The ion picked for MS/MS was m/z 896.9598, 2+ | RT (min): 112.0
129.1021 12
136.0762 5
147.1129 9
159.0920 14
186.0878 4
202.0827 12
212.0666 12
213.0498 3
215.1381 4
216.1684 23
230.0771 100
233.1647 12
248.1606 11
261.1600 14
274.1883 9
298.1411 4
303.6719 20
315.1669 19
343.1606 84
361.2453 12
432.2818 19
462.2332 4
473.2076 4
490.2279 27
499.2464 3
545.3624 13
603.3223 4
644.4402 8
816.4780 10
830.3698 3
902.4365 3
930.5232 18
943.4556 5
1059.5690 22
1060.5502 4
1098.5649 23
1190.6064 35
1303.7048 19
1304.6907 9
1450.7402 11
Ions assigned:
y1 147.1129
y2 248.1606
y3 361.2453
y4 432.2818
y5 545.3624
y6 644.4402
y8 816.4780
y9 930.5232
y10 1059.5690
y11 1190.6064
y12 1303.7048
b2 230.0771
b3 343.1606
b4 490.2279
b5 603.3223
y1-18 129.1021
b2-18 212.0666
b2-17 213.0498
b4-17 473.2076
a2 202.0827
a3 315.1669
a4 462.2332
int LT 215.1381
int IF-28 233.1647
int IF 261.1600
Proposed sequence: DNIFIMENGDVLALTK
Est. probability: 99%
Could also be: none in contention
Mods: none
Error: -1.5 ppm
Explained intensity: 78%
Cleavages seen: 13 of 15
Protein: Ribonuclease J (rnj, A0AAX1K145)
Residues: 413-428
Order taken from the database: D1-N2, G9-D10

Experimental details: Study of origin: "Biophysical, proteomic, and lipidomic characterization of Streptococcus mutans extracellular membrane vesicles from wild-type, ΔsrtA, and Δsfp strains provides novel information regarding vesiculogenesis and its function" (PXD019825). Source species: Streptococcus mutans serotype C. Sample details: material: cytoplasmic membrane; medium: Terleckyj defined medium; genotype: wild type. Proteolysis: trypsin. The data come from Q Exactive HF.